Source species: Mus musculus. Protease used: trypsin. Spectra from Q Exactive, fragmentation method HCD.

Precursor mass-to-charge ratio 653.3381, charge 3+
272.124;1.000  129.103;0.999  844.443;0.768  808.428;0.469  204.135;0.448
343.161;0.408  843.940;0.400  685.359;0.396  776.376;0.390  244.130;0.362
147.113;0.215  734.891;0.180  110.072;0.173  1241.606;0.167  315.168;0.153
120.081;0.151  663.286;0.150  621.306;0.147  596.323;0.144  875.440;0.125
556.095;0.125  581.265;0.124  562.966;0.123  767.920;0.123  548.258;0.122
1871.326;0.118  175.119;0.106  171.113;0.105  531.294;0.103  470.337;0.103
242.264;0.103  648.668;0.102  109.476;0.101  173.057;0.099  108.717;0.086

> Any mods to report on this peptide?
No reportable modification.

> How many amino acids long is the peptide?
It has 18 residues.

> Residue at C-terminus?
K, lysine.

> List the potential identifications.
- GDVAFVKHQTVLDNTEGK 99%

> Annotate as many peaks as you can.
272.124,b3
129.103,y1-H2O
844.443,y15^2 isotope
808.428,y14^2
204.135,y2
343.161,b4
843.940,y15^2
685.359,y12^2
776.376,y7
244.130,a3
147.113,y1
734.891,y13^2
110.072,imm(H)
1241.606,y11
315.168,y3-H2O
120.081,imm(F)
663.286,y6
621.306,y11^2
875.440,y8
562.966,y15^3
548.258,y5
171.113,internal VA
173.057,b2